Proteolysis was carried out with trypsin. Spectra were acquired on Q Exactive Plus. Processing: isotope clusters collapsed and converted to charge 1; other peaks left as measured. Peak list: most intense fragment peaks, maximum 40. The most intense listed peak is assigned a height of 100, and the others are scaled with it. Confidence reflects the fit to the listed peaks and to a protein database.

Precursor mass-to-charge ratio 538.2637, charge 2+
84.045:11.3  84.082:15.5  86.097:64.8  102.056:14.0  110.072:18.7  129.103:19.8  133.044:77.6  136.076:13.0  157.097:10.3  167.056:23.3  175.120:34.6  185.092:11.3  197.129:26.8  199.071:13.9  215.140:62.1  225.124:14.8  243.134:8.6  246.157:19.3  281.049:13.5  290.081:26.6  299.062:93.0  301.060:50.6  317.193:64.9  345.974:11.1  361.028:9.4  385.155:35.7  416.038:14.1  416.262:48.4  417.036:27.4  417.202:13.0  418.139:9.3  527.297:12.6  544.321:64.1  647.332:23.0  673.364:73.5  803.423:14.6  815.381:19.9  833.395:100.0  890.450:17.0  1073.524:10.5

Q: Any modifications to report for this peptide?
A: Affirmative: carbamidomethylation on C3.

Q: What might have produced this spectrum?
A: ELC(cam)EQVAAR
Confidence: near certain, 99%
Runners-up: n/a

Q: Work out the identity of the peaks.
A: 84.045 -> Imm-E-H2O, 86.097 -> Imm-L/I, 102.056 -> a1, 133.044 -> Imm-C(cam), 175.120 -> y1, 215.140 -> a2, 225.124 -> b2-H2O, 243.134 -> b2, 246.157 -> y2, 290.081 -> C(cam)E internal, 317.193 -> y3, 385.155 -> b3-H2O, 416.262 -> y4, 417.202 -> y7++, 418.139 -> C(cam)EQ internal, 527.297 -> y5-NH3, 544.321 -> y5, 673.364 -> y6, 815.381 -> y7-H2O, 833.395 -> y7

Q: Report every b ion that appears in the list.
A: b2.

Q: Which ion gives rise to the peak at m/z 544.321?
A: The identity of the m/z 544.321 peak is y5: the last 5 residues (QVAAR), charge 1+.

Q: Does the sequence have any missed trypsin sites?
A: There are none.

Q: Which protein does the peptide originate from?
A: Bifunctional protein PutA (putA, A0AB37VIL3), residues 1267 to 1275 (not unique: other genes encoding it, 3).